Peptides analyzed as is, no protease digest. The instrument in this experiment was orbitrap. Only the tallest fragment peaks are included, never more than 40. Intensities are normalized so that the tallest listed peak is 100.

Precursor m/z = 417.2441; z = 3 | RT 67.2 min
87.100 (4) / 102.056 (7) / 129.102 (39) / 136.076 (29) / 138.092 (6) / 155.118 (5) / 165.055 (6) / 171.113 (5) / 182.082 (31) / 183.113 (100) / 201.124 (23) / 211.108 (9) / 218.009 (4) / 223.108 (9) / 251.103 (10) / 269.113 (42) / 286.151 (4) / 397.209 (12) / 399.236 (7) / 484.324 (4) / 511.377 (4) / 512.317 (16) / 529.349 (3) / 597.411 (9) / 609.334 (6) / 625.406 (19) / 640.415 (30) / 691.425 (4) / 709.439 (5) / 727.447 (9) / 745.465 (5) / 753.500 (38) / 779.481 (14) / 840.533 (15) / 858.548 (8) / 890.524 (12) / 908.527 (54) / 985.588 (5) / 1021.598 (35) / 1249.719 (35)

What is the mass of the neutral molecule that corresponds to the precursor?
The m/z less the proton mass (1.00728), all multiplied by 3, is 1248.710 Da.

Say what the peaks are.
182.082: y1 | 269.113: y2 | 397.209: y3 | 779.481: y6 | 908.527: y7 | 1021.598: y8 | 251.103: y2-H2O | 890.524: y7-H2O | 211.108: b2-H2O | 609.334: b5-H2O | 102.056: a1 | 201.124: a2 | 1249.719: precursor | 286.151: internal ER | 399.236: internal IER | 512.317: internal IERL | 136.076: Y immonium

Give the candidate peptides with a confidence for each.
EVIERLIKSY (0.99)

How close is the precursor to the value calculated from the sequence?
That is an error of +2.1 ppm, since the calculated m/z is 417.2432.

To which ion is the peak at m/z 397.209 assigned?
m/z 397.209 represents y3, namely the last 3 residues (KSY), charge 1+.